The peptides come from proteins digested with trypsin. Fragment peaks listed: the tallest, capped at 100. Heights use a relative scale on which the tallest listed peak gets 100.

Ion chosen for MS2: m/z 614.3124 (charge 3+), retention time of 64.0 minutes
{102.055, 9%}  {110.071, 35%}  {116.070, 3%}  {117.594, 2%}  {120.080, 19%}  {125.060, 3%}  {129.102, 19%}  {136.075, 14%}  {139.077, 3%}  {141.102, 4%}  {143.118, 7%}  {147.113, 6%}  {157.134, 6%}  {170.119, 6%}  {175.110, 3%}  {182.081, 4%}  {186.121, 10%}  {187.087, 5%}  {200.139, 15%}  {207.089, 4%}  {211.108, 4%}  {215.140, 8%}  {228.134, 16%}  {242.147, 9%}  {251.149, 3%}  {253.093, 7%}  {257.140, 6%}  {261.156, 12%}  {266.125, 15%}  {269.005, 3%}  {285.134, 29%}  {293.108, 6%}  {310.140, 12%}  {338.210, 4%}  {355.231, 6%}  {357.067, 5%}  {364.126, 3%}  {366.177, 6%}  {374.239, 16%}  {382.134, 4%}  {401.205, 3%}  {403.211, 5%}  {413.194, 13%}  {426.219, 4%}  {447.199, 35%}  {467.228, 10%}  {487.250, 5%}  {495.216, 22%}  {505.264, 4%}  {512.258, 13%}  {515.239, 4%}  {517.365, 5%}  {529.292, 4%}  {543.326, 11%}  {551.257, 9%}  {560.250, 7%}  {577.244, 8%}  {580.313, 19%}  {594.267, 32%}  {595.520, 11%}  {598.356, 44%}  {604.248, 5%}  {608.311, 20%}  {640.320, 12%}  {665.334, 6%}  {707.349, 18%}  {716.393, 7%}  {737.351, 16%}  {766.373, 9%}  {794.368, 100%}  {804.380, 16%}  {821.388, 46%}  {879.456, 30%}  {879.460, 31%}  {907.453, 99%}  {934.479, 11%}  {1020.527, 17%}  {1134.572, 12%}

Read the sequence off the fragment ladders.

With a charge of 3+, the precursor at m/z 614.3124 amounts to 1839.915 Da as a neutral molecule.

y series, reading in from the C-terminus, initial value water plus a proton (19.018):
y1 182.081: +163.063 = Y
y2 310.140: +128.059 = Q
y3 447.199: +137.059 = H
y4 594.267: +147.068 = F
y5 707.349: +113.082 = L/I
y6 821.388: +114.039 = N
y7 934.479: +113.091 = L/I
Step from the last y ion to MH+: 906.44 = a gap (residues unknown)

b series | from N-terminus | start H+ (1.007):
b? 495.216: +494.209 = a gap (residues unknown)
b? 608.311: +113.095 = L/I
b? 737.351: +129.040 = E
b? 794.368: +57.017 = G
b? 907.453: +113.085 = L/I
b? 1020.527: +113.074 = L/I
b? 1134.572: +114.045 = N

Sequence with mass gaps: [494.209]LEGLLNLFHQY. Read L as L or I.

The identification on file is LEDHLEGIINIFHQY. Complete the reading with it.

The gap of 494.209 is LEDH, calculated 494.213.
Total: 1839.916 Da calculated, 1839.915 Da from the precursor.

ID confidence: 99%
Annotation:
* 102.06 = imm. E
* 110.07 = imm. H
* 120.08 = imm. F
* 136.08 = imm. Y
* 182.08 = y1
* 200.14 = int(IN-28)
* 215.14 = a2
* 228.13 = int(IN)
* 251.15 = int(HL)
* 253.09 = int(DH)
* 257.14 = int(FH-28)
* 266.13 = int(HQ)
* 285.13 = int(FH)
* 293.11 = y2-17
* 310.14 = y2
* 364.13 = int(EDH-18)
* 366.18 = int(DHL)
* 382.13 = int(EDH)
* 413.19 = int(FHQ)
* 447.20 = y3
* 467.23 = a4
* 495.22 = b4
* 512.26 = int(NIFH)
* 577.24 = y4-17
* 594.27 = y4
* 608.31 = b5
* 665.33 = y11-17^2
* 707.35 = y5
* 737.35 = b6
* 766.37 = a7
* 794.37 = b7
* 804.38 = y6-17
* 821.39 = y6
* 879.46 = a8
* 907.45 = b8
* 934.48 = y7
* 1020.53 = b9
* 1134.57 = b10